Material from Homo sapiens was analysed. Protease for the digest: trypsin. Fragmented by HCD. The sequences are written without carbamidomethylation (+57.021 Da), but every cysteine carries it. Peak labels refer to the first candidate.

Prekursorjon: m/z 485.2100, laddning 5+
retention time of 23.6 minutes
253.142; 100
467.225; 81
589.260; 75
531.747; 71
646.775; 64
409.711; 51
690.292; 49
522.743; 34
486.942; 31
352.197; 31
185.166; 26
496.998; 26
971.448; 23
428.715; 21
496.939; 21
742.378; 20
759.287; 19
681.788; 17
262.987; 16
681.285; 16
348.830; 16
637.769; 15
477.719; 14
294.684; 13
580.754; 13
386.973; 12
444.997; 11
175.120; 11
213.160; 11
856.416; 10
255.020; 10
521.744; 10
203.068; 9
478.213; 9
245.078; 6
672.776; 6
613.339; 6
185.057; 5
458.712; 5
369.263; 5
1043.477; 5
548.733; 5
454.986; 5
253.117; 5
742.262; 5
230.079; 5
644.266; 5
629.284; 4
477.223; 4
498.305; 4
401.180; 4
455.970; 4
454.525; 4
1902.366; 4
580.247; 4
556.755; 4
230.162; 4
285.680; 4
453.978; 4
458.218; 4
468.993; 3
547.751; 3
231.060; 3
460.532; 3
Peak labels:
y7++ 467.225
y9++ 589.260
y8++ 531.747
y10++ 646.775
y6++ 409.711
y11++ 690.292
y8-H2O++ 522.743
y5++ 352.197
a2+ 185.166
b8+ 971.448
b7++ 428.715
b6+ 742.378
y11-H2O++ isotope 681.788
y11-H2O++ 681.285
y10-H2O++ 637.769
b8-NH3++ 477.719
y4++ 294.684
y9-NH3++ 580.754
y1+ 175.120
b2+ 213.160
b7+ 856.416
b9++ 521.744
SD internal 203.068
ED internal 245.078
b5+ 613.339
SD-H2O internal 185.057
y7-NH3++ 458.712
b3+ 369.263
ND internal 230.079
b8-H2O++ 477.223
b4+ 498.305
RED internal 401.180
y9-H2O++ 580.247
b10-NH3++ 556.755
y3++ 230.162
y4-H2O++ 285.680
y7-H2O++ 458.218
DD internal 231.060
y11+++ 460.532
Putative IDs:
1. LVREDENDASDDEDDDEKRR at M+1 (probable)
Calculated monoisotopic mass: 2420.0324 Da
Cleavages seen: 17 of 19
Species: Homo sapiens
Precursor neutral mass: 2421.014 Da (M+1 peak)
Order not shown by the fragments: L1-V2, K18-R19